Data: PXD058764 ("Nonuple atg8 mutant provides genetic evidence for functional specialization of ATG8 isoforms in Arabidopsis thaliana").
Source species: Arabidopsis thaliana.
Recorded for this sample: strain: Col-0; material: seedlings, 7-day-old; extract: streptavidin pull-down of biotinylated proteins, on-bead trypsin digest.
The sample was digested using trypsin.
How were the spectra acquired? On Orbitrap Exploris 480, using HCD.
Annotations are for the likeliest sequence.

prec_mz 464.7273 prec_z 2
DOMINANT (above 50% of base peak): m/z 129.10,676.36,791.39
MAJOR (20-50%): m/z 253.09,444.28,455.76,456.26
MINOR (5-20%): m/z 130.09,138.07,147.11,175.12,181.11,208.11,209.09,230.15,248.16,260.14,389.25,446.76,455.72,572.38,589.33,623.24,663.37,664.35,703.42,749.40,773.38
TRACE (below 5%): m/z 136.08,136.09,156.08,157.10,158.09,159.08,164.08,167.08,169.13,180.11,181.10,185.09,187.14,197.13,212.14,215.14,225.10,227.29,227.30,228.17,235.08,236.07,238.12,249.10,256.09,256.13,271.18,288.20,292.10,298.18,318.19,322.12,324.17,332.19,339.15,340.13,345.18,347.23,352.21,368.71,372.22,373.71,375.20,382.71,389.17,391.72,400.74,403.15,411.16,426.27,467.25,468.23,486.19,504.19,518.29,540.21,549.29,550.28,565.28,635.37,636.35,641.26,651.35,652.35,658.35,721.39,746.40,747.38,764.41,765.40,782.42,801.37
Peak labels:
mz,ion
175.12,y1
288.20,y2
389.25,y3
518.29,y4
589.33,y5
676.36,y6
791.39,y7
253.09,b2
340.13,b3
411.16,b4
540.21,b5
641.26,b6
158.09,y1-NH3
271.18,y2-NH3
372.22,y3-NH3
658.35,y6-H2O
773.38,y7-H2O
235.08,b2-H2O
322.12,b3-H2O
623.24,b6-H2O
225.10,a2
455.72,parent-H2O++
159.08,internal SA
187.14,internal TI-CO
197.13,internal TI-H2O
215.14,internal TI
389.17,internal SAET
403.15,internal DSAE
Proposed sequence: HDSAETIR (99%)
Modified residues: none; Formula: C37H61N13O15; Theoretical neutral mass: 927.4410 Da; Intensity explained: 43%; Bond coverage: 7 of 7; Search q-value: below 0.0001; Measured neutral mass: 927.440 Da; Residues the ladder does not order: none